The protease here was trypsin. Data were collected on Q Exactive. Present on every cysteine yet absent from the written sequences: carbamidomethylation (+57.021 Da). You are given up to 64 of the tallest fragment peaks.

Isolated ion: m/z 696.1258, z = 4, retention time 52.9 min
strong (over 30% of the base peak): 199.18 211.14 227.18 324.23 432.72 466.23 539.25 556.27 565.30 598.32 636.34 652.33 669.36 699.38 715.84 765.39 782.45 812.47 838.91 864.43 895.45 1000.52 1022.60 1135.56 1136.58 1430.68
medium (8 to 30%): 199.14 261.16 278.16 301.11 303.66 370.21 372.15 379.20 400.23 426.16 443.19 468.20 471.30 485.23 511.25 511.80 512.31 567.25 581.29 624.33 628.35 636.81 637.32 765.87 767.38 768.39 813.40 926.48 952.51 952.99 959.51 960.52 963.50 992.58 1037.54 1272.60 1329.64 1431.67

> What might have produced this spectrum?
LIADNAALPIIFVTGHGDVPMAVSTMK
Certainty: firm, 99%

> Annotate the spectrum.
199.18 a2, 211.14 internal LP, 227.18 b2, 261.16 internal IF, 278.16 y2, 301.11 internal ADN, 324.23 internal LPI, 370.21 internal NAAL, 372.15 internal ADNA, 379.20 y3, 432.72 y8 2+, 466.23 y4, 471.30 internal PIIF, 565.30 y5, 581.29 b6-NH3, 598.32 b6, 636.34 y6, 636.81 y12 2+, 652.33 b7-NH3, 669.36 b7, 715.84 y14 2+, 765.39 y15 2+, 767.38 y7, 782.45 b8, 838.91 y16 2+, 864.43 y8, 895.45 y17 2+, 959.51 b19 2+, 963.50 y9, 992.58 b10, 1000.52 y19 2+, 1135.56 y11, 1272.60 y12, 1329.64 y13, 1430.68 y14

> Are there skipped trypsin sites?
There are none.